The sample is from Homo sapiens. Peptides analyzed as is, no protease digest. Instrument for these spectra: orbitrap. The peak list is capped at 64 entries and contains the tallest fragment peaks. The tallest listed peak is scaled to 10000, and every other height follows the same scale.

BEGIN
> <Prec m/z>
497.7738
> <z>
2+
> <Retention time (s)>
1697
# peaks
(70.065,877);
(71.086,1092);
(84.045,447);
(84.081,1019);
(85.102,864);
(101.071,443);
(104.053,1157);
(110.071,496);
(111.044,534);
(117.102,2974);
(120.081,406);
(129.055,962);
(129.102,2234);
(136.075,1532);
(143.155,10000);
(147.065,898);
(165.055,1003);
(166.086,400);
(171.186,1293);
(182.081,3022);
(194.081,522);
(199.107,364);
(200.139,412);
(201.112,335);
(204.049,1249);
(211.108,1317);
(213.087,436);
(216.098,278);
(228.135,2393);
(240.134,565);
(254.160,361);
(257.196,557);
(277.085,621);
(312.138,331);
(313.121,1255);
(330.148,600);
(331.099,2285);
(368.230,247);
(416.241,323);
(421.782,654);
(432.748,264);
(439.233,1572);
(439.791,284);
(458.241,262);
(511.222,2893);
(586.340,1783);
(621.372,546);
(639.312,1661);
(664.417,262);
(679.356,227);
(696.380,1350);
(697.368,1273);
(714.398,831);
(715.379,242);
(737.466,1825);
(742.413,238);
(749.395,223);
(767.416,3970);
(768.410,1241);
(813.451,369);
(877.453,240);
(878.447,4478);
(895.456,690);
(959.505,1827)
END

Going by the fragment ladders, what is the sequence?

Taking the precursor at m/z 497.7738 with its charge of 2+, we get a neutral mass of 993.533 Da.

With water plus a proton (19.018) as the starting point, the y ladder from the C-terminus reads:
y1 182.081: +163.063 = Y
y2 313.121: +131.040 = M
y4 511.222: +198.101 = a gap that may be P + T (this step gives no order)
y5 639.312: +128.090 = K
y6 767.416: +128.104 = K
y7 895.456: +128.040 = Q
Going from the last y ion to the whole peptide (MH+): 99.08 = V

b ladder from the N-terminus, baseline proton = 1.007:
b2 228.135: +227.128 = a gap that may be A + R, or L/I + N, or Q + V (this step gives no order)
b? 813.451: +585.316 = an unassigned stretch
Delta (MH+ - H2O - last b): 163.08 = Y

Combined: VQKK{198.101}MY. These steps give only the mass of each gap.

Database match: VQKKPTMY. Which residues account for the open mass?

Gap 198.101 -> PT (198.100)
Total: 993.532 Da calculated, 993.533 Da from the precursor.

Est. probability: 99%
What each peak is:
878.447: y7-NH3
767.416: y6
182.081: y1
511.222: y4
228.135: b2
639.312: y5
439.233: y7-H2O 2+
136.075: Imm-Y
211.108: b2-NH3
313.121: y2
104.053: Imm-M
84.081: Imm-K-NH3
70.065: Imm-P
895.456: y7
330.148: PTM internal
84.045: Imm-Q-NH3
101.071: Imm-Q
200.139: a2
813.451: b7
312.138: PTM-H2O internal
458.241: KPTM internal
664.417: b6-H2O
877.453: y7-H2O
749.395: y6-H2O